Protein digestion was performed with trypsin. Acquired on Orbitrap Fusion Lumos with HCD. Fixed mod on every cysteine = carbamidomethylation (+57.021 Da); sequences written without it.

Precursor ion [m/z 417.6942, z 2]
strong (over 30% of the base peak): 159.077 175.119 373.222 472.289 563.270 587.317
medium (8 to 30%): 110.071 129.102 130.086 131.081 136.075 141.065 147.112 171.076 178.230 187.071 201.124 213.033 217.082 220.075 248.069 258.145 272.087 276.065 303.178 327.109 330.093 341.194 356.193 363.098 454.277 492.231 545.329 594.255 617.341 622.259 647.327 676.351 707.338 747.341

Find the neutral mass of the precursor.
Multiplying (m/z − 1.00728) by 2 gives a neutral mass of 833.374 Da.

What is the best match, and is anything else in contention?
SCDVPTR
Chance of being right: 99%
Next best: none close

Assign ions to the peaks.
175.12 is y1, 220.08 is a2, 248.07 is b2, 276.07 is internal CD, 356.19 is y3-NH3, 363.10 is b3, 373.22 is y3, 454.28 is y4-H2O, 472.29 is y4, 587.32 is y5, 747.34 is y6

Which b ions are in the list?
b2 and b3.

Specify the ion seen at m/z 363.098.
The ion b3 accounts for m/z 363.098: the first 3 residues (SCD), charge 1+.

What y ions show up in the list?
y1, y3, y4, y5 and y6.

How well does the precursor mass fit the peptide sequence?
The calculated m/z is 417.6924, so the error is +4.4 ppm.